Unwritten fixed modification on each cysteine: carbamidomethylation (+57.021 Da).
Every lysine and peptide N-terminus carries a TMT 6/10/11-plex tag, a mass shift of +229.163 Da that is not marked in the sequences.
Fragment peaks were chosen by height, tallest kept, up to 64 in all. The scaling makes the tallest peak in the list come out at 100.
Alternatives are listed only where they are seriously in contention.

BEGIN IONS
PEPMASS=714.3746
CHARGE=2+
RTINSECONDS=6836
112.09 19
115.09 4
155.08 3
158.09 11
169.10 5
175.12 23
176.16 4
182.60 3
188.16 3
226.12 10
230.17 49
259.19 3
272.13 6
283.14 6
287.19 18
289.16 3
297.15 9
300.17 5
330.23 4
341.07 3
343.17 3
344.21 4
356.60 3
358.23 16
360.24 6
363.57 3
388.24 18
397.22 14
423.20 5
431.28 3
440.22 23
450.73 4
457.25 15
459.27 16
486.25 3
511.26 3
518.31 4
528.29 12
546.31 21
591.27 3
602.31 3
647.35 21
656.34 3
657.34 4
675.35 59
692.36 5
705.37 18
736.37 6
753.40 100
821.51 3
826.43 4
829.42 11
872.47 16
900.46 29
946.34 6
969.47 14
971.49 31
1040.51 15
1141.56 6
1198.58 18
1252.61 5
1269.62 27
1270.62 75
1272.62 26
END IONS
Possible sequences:
- GTASEPGAAPAGGR, probability 0.99
PTMs: only the fixed ones; Chemical formula: C56[13C]4H99N18[15N]O21; Share of listed intensity explained: 72%; Cleavages seen: 11 of 13; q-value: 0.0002; Source protein: Uncharacterized protein (CHLRE_02g147350v5, A0A2K3E3M4); Location: 927-940; Observed mass: 1426.735 Da; Order not shown by the fragments: P10-A11
Fragment assignments: 112.09 imm R-NH3, 155.08 PG internal, 158.09 y1-NH3, 169.10 AP internal, 175.12 y1, 226.12 PGA internal, 230.17 whole tag, 259.19 a1, 272.13 y3-NH3, 283.14 PAGG internal, 287.19 b1, 289.16 y3, 297.15 PGAA internal, 300.17 y7²⁺, 343.17 y4-NH3, 360.24 a2, 388.24 b2, 431.28 a3, 440.22 y5-NH3, 457.25 y5, 459.27 b3, 511.26 y6-NH3, 518.31 a4, 528.29 y6, 546.31 b4, 647.35 a5, 656.34 y8, 657.34 b5-H2O, 675.35 b5, 705.37 precursor-H2O²⁺, 736.37 y9-NH3, 753.40 y9, 829.42 b7, 872.47 a8, 900.46 b8, 969.47 y11, 971.49 b9, 1040.51 y12, 1141.56 y13

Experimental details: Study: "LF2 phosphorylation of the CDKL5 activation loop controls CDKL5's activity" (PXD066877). Material from Chlamydomonas reinhardtii was analysed. Experimental condition: method: TMT 6-plex, Q Exactive Plus. enzyme=trypsin. Fragmented by HCD.